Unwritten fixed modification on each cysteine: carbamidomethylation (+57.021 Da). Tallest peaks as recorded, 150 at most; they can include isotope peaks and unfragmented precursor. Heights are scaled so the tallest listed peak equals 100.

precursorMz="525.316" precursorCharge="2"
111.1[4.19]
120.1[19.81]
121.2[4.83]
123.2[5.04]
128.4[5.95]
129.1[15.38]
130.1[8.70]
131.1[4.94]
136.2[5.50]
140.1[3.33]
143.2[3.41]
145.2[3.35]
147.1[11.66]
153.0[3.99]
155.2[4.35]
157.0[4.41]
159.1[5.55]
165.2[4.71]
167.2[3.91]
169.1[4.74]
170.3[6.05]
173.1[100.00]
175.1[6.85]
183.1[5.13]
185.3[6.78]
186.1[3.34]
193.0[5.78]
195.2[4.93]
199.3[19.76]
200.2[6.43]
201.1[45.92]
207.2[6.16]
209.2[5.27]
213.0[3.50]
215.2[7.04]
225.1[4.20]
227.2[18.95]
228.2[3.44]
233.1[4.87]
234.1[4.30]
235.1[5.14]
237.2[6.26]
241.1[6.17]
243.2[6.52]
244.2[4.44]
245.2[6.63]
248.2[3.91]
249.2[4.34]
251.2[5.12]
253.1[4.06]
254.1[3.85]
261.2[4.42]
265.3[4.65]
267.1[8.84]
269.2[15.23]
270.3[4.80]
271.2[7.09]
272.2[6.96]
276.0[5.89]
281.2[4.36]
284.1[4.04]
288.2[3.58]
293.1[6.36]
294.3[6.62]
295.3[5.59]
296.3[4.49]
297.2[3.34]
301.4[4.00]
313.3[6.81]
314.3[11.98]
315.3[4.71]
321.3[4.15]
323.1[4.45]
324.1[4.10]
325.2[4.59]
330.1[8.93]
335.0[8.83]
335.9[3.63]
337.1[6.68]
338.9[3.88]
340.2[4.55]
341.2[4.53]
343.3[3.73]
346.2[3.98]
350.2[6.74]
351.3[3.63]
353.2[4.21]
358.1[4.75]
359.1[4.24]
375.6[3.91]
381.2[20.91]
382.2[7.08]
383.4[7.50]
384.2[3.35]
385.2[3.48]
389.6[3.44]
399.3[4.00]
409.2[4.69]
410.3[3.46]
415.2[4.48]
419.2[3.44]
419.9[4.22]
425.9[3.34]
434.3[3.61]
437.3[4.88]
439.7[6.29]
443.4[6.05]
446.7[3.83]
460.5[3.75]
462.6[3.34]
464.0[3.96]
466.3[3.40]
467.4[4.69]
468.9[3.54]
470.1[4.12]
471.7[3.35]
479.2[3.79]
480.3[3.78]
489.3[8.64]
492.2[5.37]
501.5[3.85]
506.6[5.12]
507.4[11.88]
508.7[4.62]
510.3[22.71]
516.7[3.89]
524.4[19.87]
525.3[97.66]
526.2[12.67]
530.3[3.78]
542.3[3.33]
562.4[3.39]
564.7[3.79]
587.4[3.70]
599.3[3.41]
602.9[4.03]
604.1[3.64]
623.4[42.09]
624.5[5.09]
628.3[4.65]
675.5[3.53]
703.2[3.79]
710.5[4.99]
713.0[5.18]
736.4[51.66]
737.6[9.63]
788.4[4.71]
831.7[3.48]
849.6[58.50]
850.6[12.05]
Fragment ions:
147.1 y1
294.3 y2
381.2 y3
510.3 y4
623.4 y5
736.4 y6
849.6 y7
201.1 b2
314.3 b3
129.1 y1-H2O
183.1 b2-H2O
173.1 a2
120.1 imm. F
382.2 y3 isotope
624.5 y5 isotope
737.6 y6 isotope
850.6 y7 isotope
Hits: {"SLLLLESFK": "99%"}
Modified residues: none | Molecular formula: C50H84N10O14 | Theoretical neutral mass: 1048.6168 Da | Neutral mass: 1048.617 Da | Order not fixed by the main ion series: S1-L2

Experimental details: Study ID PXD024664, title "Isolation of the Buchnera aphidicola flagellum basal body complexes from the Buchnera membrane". The sample derives from Buchnera aphidicola str. APS (Acyrthosiphon pisum). The sample: strain: APS (symbiont of Acyrthosiphon pisum); material: Buchnera cells isolated from pea aphids; host: Acyrthosiphon pisum line LSR1, 4th instar. The protein sample was treated with trypsin for digestion. Analysis was carried out on Orbitrap Fusion. The fragment scans are low resolution (about ±0.5 m/z).